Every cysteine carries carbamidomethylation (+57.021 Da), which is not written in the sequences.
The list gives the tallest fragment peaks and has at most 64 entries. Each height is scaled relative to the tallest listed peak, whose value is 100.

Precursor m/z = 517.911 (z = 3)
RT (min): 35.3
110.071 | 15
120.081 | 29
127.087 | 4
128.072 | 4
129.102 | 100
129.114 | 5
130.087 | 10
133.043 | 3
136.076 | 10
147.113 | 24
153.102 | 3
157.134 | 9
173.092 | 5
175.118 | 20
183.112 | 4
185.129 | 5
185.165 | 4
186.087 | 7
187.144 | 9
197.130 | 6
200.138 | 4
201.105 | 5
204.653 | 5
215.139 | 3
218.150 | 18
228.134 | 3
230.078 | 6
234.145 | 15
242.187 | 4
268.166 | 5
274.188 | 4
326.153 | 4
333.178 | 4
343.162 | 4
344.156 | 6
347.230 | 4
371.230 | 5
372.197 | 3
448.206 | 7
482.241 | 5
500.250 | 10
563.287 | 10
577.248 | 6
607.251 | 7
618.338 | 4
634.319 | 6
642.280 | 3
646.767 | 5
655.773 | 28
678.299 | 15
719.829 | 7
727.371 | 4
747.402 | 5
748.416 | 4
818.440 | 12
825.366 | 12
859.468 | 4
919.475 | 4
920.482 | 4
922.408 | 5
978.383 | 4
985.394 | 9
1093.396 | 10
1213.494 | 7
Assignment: IKPPMCFTEDDAK
P(correct): 99%
Lower-ranked matches: n/a
Modifications: only the fixed ones | Formula: C67H106N16O22S2 | Calculated mass: 1550.7109 Da | Bond coverage: 11 of 12 | Protein match: Ethanolamine-phosphate phospho-lyase (Etnppl, Q8BWU8) | Residues: 411-423 | Taxon: Mus musculus
Peak annotations:
immonium F 120.08
y(1)-H2O 129.10
y(1)-NH3 130.09
immonium C(cam) 133.04
y(1) 147.11
y(2)-H2O 200.14
y(2) 218.15
b(2) 242.19
internal-PPM 326.15
y(3) 333.18
y(4) 448.21
y(5) 577.25
y(10)++ 607.25
y(11)-H2O++ 646.77
y(11)++ 655.77
y(6) 678.30
y(12)++ 719.83
b(6) 727.37
y(7) 825.37
y(8) 985.39
y(10) 1213.49

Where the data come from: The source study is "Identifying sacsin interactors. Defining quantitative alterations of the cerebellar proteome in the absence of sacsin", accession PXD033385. Organisms in this study: Homo sapiens and Mus musculus. Sample conditions: strain: C57BL/6; material: cerebellum; genotype: Sacs knockout; extract: whole tissue lysate (8 M urea); method: Orbitrap Exploris 480. Proteins were digested with trypsin. Fragmentation method: HCD.